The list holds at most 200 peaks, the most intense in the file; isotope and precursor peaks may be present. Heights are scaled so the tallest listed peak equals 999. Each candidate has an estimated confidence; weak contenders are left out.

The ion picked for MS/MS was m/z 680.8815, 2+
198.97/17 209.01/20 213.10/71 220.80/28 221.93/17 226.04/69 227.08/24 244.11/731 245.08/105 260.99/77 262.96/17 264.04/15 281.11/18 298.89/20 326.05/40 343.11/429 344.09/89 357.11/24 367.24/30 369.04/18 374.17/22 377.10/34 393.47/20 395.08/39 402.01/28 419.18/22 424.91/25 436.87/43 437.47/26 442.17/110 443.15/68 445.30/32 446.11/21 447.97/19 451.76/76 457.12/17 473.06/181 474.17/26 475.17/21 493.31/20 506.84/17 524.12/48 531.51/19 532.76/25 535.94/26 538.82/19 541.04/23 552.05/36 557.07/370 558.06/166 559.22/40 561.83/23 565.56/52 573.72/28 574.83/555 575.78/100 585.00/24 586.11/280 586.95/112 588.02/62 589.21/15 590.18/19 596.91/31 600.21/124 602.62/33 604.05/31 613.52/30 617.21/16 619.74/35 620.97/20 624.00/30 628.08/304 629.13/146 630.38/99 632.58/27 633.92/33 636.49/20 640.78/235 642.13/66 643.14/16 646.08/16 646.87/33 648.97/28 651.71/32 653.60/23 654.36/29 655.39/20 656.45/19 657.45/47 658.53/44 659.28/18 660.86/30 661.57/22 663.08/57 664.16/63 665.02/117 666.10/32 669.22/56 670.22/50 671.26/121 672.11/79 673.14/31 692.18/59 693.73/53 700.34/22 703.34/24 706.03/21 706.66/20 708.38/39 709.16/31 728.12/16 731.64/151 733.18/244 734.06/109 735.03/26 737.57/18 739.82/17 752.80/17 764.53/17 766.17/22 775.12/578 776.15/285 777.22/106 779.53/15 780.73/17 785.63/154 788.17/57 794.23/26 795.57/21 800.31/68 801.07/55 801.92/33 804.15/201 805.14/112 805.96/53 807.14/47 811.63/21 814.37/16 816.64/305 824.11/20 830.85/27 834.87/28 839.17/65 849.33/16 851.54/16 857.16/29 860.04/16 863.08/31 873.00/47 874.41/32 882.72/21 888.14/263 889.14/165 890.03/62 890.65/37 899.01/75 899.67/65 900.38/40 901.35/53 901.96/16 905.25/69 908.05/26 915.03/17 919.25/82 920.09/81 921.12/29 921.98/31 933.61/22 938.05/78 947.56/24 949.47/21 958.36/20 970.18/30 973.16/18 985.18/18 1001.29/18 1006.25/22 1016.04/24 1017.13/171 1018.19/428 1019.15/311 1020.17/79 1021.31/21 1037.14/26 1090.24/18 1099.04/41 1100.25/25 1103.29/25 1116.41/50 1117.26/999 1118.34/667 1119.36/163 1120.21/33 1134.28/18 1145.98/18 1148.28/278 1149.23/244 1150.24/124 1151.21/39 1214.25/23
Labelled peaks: 244.11 [y2 +PK] | 343.11 [y3 +V] | 442.17 [y4 +V] | 557.07 [y5 +D] | 628.08 [y6 +A] | 775.12 [y7 +F] | 888.14 [y8 +L] | 1017.13 [y9 +E] | 1148.28 [y10 +M] | 574.83 [y10 2+] | 473.06 [b4] | 586.11 [b5 +L] | 733.18 [b6 +F] | 804.15 [b7 +A] | 919.25 [b8 +D] | 1018.19 [b9 +V] | 1117.26 [b10 +V] | 474.17 [b4 isotope] | 586.95 [b5 isotope] | 629.13 [y6 isotope] | 734.06 [b6 isotope] | 776.15 [y7 isotope] | 805.14 [b7 isotope] | 889.14 [y8 isotope] | 1019.15 [b9 isotope] | 1118.34 [b10 isotope] | 1149.23 [y10 isotope]
Leading candidate: IVMELFADVVPK (99%)
Precursor error: +0.9 ppm; Matched intensity: 54%; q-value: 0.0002; Precursor neutral mass: 1359.748 Da; Order not shown by the fragments: I1-V2, P11-K12

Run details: Digested with trypsin. Fragmentation method: CID. Fragments were measured at unit resolution, so match them within 0.5 m/z.